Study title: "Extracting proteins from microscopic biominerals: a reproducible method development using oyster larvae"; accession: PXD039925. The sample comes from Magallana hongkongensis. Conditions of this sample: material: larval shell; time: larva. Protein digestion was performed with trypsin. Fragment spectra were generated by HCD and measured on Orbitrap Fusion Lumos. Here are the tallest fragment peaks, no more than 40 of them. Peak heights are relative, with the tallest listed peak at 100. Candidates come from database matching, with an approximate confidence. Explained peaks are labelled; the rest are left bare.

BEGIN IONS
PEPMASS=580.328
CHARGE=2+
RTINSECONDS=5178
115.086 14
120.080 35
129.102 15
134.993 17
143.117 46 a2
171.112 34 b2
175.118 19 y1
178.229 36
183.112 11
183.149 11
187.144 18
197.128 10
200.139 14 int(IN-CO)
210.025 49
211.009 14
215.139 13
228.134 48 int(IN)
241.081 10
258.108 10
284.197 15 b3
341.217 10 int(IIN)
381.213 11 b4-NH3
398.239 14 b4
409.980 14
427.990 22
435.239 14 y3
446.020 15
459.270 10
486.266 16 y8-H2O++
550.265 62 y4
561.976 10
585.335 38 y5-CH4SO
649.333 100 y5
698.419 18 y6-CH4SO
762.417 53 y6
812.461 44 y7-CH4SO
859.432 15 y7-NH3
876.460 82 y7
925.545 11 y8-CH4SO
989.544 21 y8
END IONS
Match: GIINLVDM(+15.99)IR (99%)
Elemental formula: C50H90N14O15S; Matched intensity: 67%; Bond coverage: 7 of 9